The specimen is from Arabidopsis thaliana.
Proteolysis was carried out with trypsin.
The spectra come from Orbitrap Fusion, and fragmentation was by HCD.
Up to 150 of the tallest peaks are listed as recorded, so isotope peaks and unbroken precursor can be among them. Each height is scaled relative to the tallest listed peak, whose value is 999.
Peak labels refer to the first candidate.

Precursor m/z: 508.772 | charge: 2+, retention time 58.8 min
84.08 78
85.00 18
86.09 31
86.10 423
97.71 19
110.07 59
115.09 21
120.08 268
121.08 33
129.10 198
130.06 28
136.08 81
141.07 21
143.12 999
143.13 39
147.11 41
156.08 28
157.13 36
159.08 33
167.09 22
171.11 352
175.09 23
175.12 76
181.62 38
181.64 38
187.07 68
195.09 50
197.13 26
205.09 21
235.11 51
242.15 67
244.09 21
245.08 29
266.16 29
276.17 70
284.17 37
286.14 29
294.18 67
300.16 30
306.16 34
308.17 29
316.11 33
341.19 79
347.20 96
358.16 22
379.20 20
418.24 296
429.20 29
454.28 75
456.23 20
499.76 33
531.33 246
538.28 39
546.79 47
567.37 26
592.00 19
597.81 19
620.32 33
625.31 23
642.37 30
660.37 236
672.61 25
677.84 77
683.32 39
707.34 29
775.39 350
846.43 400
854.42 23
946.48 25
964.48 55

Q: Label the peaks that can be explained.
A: 175.12 (y1 +R), 276.17 (y2 +T), 347.20 (y3 +A), 418.24 (y4 +A), 531.33 (y5 +L), 660.37 (y6 +E), 775.39 (y7 +D), 846.43 (y8 +A), 171.11 (b2 +GL), 242.15 (b3 +A), 143.12 (a2), 499.76 (p-18^2), 159.08 (int. AD-28), 187.07 (int. AD), 245.08 (int. DE), 300.16 (int. LAD), 316.11 (int. ADE), 429.20 (int. LADE), 86.10 (immonium L/I)

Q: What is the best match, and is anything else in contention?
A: GLADELAATR 99%

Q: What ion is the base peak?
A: m/z 143.12 is labelled a2, which refers to the first 2 residues (GL), charge 1+, minus CO.